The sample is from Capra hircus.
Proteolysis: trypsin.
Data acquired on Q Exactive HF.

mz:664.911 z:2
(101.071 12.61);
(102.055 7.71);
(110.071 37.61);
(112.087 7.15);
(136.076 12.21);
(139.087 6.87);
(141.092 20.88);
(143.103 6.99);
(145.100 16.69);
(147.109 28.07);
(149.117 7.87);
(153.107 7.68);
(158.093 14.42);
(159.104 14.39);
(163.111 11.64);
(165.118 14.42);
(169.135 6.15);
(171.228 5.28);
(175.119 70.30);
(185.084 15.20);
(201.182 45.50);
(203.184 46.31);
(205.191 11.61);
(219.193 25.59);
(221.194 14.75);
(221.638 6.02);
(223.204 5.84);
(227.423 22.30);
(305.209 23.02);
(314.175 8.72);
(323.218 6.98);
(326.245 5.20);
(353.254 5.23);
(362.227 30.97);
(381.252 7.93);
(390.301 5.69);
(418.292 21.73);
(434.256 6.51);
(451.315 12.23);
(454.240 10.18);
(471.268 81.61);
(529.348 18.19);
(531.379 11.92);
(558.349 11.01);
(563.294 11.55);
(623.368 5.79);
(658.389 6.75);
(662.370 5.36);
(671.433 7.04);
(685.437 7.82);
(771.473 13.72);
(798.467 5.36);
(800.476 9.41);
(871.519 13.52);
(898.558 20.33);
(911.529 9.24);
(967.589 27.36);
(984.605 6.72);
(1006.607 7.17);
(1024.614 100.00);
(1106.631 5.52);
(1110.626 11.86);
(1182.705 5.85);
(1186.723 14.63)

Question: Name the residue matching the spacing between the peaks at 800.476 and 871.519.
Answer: Gap of 71.043 observed, consistent with residue mass 71.037 for alanine (A).

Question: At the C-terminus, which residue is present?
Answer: That is arginine (R).

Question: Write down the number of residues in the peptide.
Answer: It contains 10 residues.

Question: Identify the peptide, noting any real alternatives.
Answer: (itraq8)-GPVLEALVAR, probability 99%

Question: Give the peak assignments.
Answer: 102.055 imm. E; 112.087 imm. R-NH3; 158.093 y1-NH3; 175.119 y1; 362.227 b1; 529.348 y5; 558.349 b3; 658.389 y6; 671.433 b4; 771.473 y7; 800.476 b5; 871.519 b6; 967.589 y9; 984.605 b7

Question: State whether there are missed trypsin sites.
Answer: None.

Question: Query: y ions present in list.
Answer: y1, y5, y6, y7 and y9.

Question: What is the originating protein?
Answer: U5 small nuclear ribonucleoprotein 200 kDa helicase (SNRNP200, A0A452FFG2), residues 625 to 634 (other genes whose proteins hold it: 1).

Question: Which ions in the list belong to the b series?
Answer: b1, b3, b4, b5, b6 and b7.